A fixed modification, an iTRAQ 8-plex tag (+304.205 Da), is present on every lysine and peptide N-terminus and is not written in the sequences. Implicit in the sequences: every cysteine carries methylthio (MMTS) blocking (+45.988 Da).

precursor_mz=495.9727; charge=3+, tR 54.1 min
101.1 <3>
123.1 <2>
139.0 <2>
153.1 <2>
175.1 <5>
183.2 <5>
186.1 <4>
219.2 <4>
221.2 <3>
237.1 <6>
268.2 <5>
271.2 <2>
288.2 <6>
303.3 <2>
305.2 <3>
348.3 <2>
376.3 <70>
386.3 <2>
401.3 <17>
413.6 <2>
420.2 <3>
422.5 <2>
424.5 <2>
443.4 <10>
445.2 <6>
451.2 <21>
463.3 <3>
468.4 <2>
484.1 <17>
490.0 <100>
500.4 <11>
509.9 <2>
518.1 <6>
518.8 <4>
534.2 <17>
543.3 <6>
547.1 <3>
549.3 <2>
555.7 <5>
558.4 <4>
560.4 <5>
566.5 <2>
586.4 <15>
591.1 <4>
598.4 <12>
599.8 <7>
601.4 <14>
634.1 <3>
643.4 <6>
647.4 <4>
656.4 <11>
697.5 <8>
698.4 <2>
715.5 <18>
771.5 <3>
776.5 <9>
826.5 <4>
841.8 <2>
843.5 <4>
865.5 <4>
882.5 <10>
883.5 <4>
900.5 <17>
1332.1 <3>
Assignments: {"175.1": "y1+", "288.2": "y2+", "401.3": "y3+", "500.4": "y4+", "601.4": "y5+", "715.5": "y6+", "843.5": "y7+", "422.5": "y7++", "900.5": "y8+", "451.2": "y8++", "376.3": "b1+", "586.4": "b3+", "643.4": "b4+", "771.5": "b5+", "386.3": "b5++", "443.4": "b6++", "543.3": "b8++", "599.8": "b9++", "656.4": "b10++", "271.2": "y2-NH3+", "697.5": "y6-H2O+", "826.5": "y7-NH3+", "882.5": "y8-H2O+", "534.2": "b8-H2O++", "647.4": "b10-H2O++", "348.3": "a1+", "558.4": "a3+", "490.0": "precursor-H2O+++"}
Sequence: APLGQNTVLLR
Confidence: very high, 99%
Molecular formula: C59[13C]7H116N19[15N]O18
Calculated monoisotopic mass: 1484.8982 Da
Precursor error: -1.3 ppm
Backbone bonds with an ion: 9 of 10
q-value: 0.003

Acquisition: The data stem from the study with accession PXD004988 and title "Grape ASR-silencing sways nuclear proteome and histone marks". The sample was prepared from Vitis vinifera. Sample conditions: strain: 41B embryogenic cell line; material: nuclei of embryogenic suspension cells; medium: half-strength MS medium with glycerol, maltose and naphthoxyacetic acid; extract: NaCl fraction (nucleosolic proteins); itraq mix: wild type (4 channels) and VvMSA-RNAi (4 channels). The protein sample was treated with trypsin for digestion. The spectra were recorded on LTQ Orbitrap Velos. Fragments were measured at unit resolution, so match them within 0.5 m/z.